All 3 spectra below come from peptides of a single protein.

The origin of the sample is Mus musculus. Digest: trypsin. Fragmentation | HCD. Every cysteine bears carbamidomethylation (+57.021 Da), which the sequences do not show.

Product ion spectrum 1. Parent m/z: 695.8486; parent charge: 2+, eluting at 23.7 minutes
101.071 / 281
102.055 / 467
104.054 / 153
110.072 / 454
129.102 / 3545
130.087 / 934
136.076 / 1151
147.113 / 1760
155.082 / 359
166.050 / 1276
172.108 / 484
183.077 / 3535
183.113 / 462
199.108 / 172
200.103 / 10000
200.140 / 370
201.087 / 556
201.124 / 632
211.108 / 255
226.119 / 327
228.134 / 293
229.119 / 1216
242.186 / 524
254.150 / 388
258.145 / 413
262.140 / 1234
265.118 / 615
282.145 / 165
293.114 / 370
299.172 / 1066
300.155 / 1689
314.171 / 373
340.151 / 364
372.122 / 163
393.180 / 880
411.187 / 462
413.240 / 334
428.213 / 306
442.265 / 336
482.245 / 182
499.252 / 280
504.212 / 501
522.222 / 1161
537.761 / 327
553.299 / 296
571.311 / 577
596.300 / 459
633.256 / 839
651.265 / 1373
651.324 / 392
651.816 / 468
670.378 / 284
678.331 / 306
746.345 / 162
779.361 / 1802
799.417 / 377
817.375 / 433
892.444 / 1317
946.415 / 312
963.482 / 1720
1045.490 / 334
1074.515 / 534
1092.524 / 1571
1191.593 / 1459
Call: AQVEALKEEMDK, 0.99
Interpreted peaks: 101.07 is imm. Q, 102.06 is imm. E, 104.05 is imm. M, 129.10 is y1-H2O, 130.09 is y1-NH3, 147.11 is y1, 172.11 is a2, 183.08 is b2-NH3, 200.10 is b2, 200.14 is QV-CO internal, 201.09 is EA internal, 201.12 is VE-CO internal, 211.11 is VE-H2O internal, 228.13 is QV internal, 229.12 is VE internal, 242.19 is LK internal, 258.15 is KE internal, 262.14 is y2, 282.15 is b3-NH3, 299.17 is b3, 300.16 is VEA internal, 314.17 is EAL internal, 393.18 is y3, 411.19 is b4-NH3, 413.24 is VEAL internal, 428.21 is b4, 442.27 is EALK internal, 482.25 is y8++, 499.25 is b5, 504.21 is y4-H2O, 522.22 is y4, 537.76 is y9-H2O++, 596.30 is y10++, 633.26 is y5-H2O, 651.27 is y5, 651.32 is y11-H2O++, 651.82 is y11-NH3++, 779.36 is y6, 892.44 is y7, 963.48 is y8, 1074.52 is y9-H2O, 1092.52 is y9, 1191.59 is y10

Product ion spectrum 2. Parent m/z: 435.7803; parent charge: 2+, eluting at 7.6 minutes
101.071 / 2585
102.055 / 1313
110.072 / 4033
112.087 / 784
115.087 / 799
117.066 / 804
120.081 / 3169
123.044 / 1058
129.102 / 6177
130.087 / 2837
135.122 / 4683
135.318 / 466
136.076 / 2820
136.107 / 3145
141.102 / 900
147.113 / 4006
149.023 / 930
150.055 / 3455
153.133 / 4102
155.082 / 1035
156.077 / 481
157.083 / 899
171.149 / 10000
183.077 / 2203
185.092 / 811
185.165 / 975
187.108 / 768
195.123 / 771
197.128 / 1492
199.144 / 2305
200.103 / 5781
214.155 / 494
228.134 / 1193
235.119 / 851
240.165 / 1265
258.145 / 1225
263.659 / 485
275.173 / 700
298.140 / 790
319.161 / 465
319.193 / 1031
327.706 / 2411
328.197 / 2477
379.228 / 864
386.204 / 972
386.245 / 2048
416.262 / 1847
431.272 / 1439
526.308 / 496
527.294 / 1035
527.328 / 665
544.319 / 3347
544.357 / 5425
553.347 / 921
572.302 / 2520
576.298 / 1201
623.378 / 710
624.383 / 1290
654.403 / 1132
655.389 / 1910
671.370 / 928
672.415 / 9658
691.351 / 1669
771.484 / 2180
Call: VVQLQRK, 0.98
Interpreted peaks: 101.07 is imm. Q, 112.09 is imm. R-NH3, 129.10 is y1-H2O, 130.09 is y1-NH3, 147.11 is y1, 171.15 is a2, 199.14 is b2, 328.20 is y5-NH3++, 386.25 is y6++, 431.27 is y3, 526.31 is QLQR internal, 527.33 is y4-NH3, 544.36 is y4, 655.39 is y5-NH3, 672.42 is y5, 771.48 is y6

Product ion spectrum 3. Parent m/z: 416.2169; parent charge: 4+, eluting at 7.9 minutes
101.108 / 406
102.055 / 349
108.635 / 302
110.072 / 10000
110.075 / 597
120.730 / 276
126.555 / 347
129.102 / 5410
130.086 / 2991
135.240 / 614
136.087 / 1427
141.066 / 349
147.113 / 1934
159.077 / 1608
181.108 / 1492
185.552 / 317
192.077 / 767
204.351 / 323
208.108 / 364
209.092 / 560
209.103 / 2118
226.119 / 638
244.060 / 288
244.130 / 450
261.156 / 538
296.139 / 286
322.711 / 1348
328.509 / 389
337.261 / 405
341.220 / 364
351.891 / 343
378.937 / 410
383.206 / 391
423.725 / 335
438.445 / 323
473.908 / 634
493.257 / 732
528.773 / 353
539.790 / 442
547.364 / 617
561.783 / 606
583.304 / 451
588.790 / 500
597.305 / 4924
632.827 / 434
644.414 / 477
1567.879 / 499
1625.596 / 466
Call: AHSERRVLEDAHNK, 0.99
Interpreted peaks: 101.11 is imm. K, 102.06 is imm. E, 110.07 is imm. H, 129.10 is y1-H2O, 130.09 is y1-NH3, 147.11 is y1, 181.11 is a2, 209.10 is b2, 244.13 is y2-NH3, 261.16 is y2, 296.14 is b3, 539.79 is b9++, 588.79 is b10-NH3++, 597.31 is b10++, 632.83 is b11++

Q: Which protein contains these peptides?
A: Unconventional myosin-Vb (Myo5b, P21271).